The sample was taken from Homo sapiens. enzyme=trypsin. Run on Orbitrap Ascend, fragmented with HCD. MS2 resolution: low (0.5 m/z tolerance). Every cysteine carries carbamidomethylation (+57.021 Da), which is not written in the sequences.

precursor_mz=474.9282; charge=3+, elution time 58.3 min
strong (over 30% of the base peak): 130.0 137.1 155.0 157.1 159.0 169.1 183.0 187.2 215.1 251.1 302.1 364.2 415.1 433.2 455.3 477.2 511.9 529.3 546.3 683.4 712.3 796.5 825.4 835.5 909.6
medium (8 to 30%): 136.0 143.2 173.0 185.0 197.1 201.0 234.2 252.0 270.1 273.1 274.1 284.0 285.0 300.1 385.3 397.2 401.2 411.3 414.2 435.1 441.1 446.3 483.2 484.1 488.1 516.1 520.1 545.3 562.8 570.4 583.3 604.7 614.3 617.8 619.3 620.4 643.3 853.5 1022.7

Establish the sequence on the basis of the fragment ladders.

Given a precursor m/z of 474.9282 and a charge of 3+, the neutral mass equals 1421.763 Da.

y series from the C-terminal end, starting value H2O + H+ (19.018):
y? 155.0: +136.0 = a gap (residues unknown)
y? 270.1: +115.1 = D
y? 433.2: +163.1 = Y
y? 546.3: +113.1 = L/I
y? 683.4: +137.1 = H
y? 796.5: +113.1 = L/I
y? 909.6: +113.1 = L/I
y? 1022.7: +113.1 = L/I
Spacing between the final y ion and MH+: 400.1 = a gap (residues unknown)

b-ion series, N-terminus onward, starting at 1.007 (a proton):
b2 215.1: +214.1 = perhaps D + V, or L/I + T (order unknown)
b? 401.2: +186.1 = perhaps W, or A + D, or E + G, or S + V (order unknown)

Result: [214.1][186.1]LLLHLYD[136.0], incomplete where a mass is shown. I and L are not distinguished.

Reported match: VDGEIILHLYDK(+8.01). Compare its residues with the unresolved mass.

VD weighs 214.095, for the gap of 214.1.
GE weighs 186.064, for the gap of 186.1.
K(+8.01) weighs 136.109, for the gap of 136.0.
Peptide mass: 1421.765 Da (calculated).

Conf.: 99%
Ions assigned: 136.0 imm. Y, 137.1 y1-H2O, 155.0 y1, 187.2 a2, 197.1 b2-H2O, 215.1 b2, 270.1 y2, 401.2 b4, 433.2 y3, 446.3 y7-H2O(2+), 455.3 y7(2+), 511.9 y8(2+), 546.3 y4, 604.7 y10(2+), 683.4 y5, 796.5 y6, 909.6 y7, 1022.7 y8